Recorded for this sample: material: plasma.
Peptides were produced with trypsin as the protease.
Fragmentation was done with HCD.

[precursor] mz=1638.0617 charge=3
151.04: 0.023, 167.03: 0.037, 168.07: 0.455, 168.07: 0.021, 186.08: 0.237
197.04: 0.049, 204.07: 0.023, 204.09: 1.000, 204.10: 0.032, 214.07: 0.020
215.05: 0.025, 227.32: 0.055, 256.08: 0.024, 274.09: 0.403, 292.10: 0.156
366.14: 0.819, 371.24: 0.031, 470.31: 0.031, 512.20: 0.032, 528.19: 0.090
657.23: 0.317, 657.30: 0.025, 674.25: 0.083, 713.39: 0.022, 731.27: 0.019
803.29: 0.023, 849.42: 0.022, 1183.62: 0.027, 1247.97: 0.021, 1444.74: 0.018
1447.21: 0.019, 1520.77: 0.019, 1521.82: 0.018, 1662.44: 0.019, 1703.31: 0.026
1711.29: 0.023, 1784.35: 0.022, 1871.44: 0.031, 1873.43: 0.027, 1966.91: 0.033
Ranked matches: unknown
Observed mass: 4911.163 Da